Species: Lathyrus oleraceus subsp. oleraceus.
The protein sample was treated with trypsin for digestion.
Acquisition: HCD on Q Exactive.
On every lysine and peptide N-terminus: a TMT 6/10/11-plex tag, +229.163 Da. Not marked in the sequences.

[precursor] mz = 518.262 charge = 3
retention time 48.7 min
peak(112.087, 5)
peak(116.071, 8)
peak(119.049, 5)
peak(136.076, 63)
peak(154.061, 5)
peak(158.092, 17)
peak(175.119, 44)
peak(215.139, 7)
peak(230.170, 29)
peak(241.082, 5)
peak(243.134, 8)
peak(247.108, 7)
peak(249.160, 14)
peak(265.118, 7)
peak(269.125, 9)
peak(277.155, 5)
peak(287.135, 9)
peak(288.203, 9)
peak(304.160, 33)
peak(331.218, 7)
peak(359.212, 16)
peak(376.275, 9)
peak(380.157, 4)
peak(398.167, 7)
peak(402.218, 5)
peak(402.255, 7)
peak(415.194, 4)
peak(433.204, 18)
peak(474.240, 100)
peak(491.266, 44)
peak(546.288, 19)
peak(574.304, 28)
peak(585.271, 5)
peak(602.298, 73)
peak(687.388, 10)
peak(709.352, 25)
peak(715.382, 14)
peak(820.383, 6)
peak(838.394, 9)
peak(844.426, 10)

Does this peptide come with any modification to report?
Modifications to report: none.

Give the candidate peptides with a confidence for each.
EDQLEYLEER, 99%

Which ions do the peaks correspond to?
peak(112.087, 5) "immonium R-NH3"
peak(116.071, 8) "n/a"
peak(119.049, 5) "n/a"
peak(136.076, 63) "immonium Y"
peak(154.061, 5) "n/a"
peak(158.092, 17) "y1-NH3"
peak(175.119, 44) "y1"
peak(215.139, 7) "internal LE-CO"
peak(230.170, 29) "tag ion"
peak(241.082, 5) "n/a"
peak(243.134, 8) "internal LE"
peak(247.108, 7) "n/a"
peak(249.160, 14) "internal YL-CO"
peak(265.118, 7) "n/a"
peak(269.125, 9) "n/a"
peak(277.155, 5) "internal YL"
peak(287.135, 9) "y2-NH3"
peak(288.203, 9) "n/a"
peak(304.160, 33) "y2"
peak(331.218, 7) "a1"
peak(359.212, 16) "b1"
peak(376.275, 9) "n/a"
peak(380.157, 4) "n/a"
peak(398.167, 7) "n/a"
peak(402.218, 5) "n/a"
peak(402.255, 7) "n/a"
peak(415.194, 4) "y3-H2O"
peak(433.204, 18) "y3"
peak(474.240, 100) "b2"
peak(491.266, 44) "n/a"
peak(546.288, 19) "y4"
peak(574.304, 28) "a3"
peak(585.271, 5) "b3-NH3"
peak(602.298, 73) "b3"
peak(687.388, 10) "a4"
peak(709.352, 25) "y5"
peak(715.382, 14) "b4"
peak(820.383, 6) "y6-H2O"
peak(838.394, 9) "y6"
peak(844.426, 10) "b5"

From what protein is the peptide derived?
Heat shock cognate protein 80 (KIW84_020137, A0A9D4Y8V2, Pisum sativum), residues 180 to 189 (other genes whose proteins hold it: 3).

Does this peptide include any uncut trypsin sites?
It has none.

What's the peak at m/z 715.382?
The annotation at m/z 715.382 is b4, which stands for the first 4 residues (EDQL), charge 1+.

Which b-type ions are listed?
b1, b2, b3, b4 and b5.